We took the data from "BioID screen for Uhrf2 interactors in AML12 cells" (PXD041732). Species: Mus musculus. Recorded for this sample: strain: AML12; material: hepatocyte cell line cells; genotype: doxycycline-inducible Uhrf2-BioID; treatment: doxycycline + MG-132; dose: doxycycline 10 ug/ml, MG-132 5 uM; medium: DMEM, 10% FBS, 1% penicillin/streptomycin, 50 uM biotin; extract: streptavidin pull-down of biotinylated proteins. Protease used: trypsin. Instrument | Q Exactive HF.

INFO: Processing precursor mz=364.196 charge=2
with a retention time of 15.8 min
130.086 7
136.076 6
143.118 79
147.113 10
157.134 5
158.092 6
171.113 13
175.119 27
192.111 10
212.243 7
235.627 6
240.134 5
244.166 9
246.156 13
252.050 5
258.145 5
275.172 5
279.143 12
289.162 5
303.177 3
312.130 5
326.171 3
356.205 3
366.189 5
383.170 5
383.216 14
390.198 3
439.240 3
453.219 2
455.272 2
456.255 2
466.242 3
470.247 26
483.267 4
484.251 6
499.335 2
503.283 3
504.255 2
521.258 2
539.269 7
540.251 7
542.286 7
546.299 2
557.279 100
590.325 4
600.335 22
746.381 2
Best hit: GLSSHAR (almost certain, 99%)
Cleavages seen: 5 of 6
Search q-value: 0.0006
Protein match: Protein Wiz (Wiz, O88286)
Fragment annotation:
557.279 → y5
143.118 → a2
175.119 → y1
470.247 → y4
383.216 → y3
171.113 → b2
246.156 → y2
279.143 → y5(2+)
540.251 → y5-NH3
539.269 → y5-H2O
158.092 → y1-NH3
235.627 → y4(2+)
240.134 → b3-H2O
312.130 → internal-SSH
258.145 → b3
383.170 → internal-SSHA
366.189 → y3-NH3
453.219 → y4-NH3